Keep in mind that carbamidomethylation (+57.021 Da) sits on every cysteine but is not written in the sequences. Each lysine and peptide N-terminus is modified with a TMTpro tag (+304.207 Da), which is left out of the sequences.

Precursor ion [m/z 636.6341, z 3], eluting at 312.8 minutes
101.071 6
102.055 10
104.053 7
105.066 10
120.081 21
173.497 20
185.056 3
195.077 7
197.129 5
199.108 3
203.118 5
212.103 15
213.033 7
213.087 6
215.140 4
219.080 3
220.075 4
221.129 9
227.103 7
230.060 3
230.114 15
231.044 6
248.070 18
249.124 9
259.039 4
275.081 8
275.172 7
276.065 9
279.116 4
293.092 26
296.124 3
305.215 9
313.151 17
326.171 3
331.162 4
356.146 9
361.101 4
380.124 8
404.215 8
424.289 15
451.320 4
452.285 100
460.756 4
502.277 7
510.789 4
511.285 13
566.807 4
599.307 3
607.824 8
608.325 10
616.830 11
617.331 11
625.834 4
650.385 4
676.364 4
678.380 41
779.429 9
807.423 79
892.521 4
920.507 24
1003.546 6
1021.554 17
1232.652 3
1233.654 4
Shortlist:
  FPEELTQTFMSCN - high, 99%
Formula: C77[13C]7H127N17[15N]2O27S2; Error: +2.0 ppm; Explained intensity: 75%; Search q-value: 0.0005; Measured neutral mass: 1906.880 Da
What each peak is: 293.092 -> y2 | 380.124 -> y3 | 452.285 -> b1 | 678.380 -> b3 | 807.423 -> b4 | 920.507 -> b5 | 1021.554 -> b6 | 275.081 -> y2-H2O | 276.065 -> y2-NH3 | 1003.546 -> b6-H2O | 1232.652 -> b8-H2O | 424.289 -> a1 | 650.385 -> a3 | 779.429 -> a4 | 197.129 -> internal-LT-H2O | 199.108 -> internal-PE-CO | 212.103 -> internal-TQ-H2O | 215.140 -> internal-LT | 219.080 -> internal-MS | 220.075 -> internal-SC-CO | 221.129 -> internal-TF-CO | 227.103 -> internal-PE | 230.060 -> internal-SC-H2O | 230.114 -> internal-TQ | 248.070 -> internal-SC | 249.124 -> internal-TF | 279.116 -> internal-FM | 313.151 -> internal-TQT-H2O | 331.162 -> internal-TQT | 356.146 -> internal-PEE | 101.071 -> immonium Q | 102.055 -> immonium E | 104.053 -> immonium M | 120.081 -> immonium F | 305.215 -> tag ion | 1233.654 -> b8-H2O+i

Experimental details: In terms of species, the sample is from Mus musculus. The study tests whether the microbial metabolite imidazole propionate (ImP) drives atherosclerosis through the imidazoline-1 receptor in myeloid cells. Mouse bone marrow-derived macrophages and embryonic fibroblasts were treated in vitro with or without ImP (10 µM), with or without the receptor antagonist AGN192403, for 3 h, then analysed by proteomics and phosphoproteomics. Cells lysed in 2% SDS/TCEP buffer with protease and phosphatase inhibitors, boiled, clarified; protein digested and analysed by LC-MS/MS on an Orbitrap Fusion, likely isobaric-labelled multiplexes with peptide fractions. Proteolysis was carried out with trypsin. The mass spectrometer used was Orbitrap Fusion, with HCD as the fragmentation method.